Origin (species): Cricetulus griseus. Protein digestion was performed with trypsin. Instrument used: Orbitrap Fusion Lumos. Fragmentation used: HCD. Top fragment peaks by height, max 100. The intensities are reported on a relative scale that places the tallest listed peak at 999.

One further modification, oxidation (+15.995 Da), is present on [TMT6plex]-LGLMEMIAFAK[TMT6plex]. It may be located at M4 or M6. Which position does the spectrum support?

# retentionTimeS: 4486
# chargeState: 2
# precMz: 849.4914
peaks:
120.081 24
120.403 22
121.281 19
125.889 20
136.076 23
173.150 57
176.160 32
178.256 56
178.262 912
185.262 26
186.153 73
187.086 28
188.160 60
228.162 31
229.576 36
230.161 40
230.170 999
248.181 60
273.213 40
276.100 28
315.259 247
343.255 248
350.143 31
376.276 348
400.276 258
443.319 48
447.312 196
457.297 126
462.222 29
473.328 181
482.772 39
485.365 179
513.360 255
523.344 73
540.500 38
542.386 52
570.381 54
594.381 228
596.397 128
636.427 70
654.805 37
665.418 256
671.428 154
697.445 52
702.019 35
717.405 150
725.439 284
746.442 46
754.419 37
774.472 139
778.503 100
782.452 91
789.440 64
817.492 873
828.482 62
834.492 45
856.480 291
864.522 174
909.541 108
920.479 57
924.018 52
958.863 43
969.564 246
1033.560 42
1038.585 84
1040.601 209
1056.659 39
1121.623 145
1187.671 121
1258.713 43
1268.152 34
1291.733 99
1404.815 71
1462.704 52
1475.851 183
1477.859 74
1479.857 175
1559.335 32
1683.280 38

Putting the modification on M4 matches b5 at 789.440, y6 at 909.541 and y7 at 1038.585; putting it on M6 does not. Modification site M4, peptide [TMT6plex]-LGLM[Oxidation]EMIAFAK[TMT6plex].

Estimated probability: 99%
Matched peaks: cleaved tag (230.170), parent-CH4SO^2 (817.492), y1 (376.276), b6-CH4SO (856.480), b5-CH4SO (725.439), b2 (400.276), y4 (665.418), b3 (513.360), b1 (343.255), a1 (315.259), b7-CH4SO (969.564), y3 (594.381), b8-CH4SO (1040.601), y2 (447.312), a3 (485.365), y8-CH4SO (1121.623), b4-CH4SO (596.397), b9-CH4SO (1187.671), y6 (909.541), y5 (778.503), y10-CH4SO (1291.733), y7 (1038.585), b5 (789.440), b6 (920.479), b10-CH4SO (1258.713), b7 (1033.560), imm F (120.081)
Apparently also in the isolation window: [TMT6plex]-LNITYPMLFK[TMT6plex], 2+, precursor 849.51. Ions: b2 (457.297), y2 (523.344), b3 (570.381), y3 (636.427), b4 (671.428), b5 (834.492), y5 (864.522)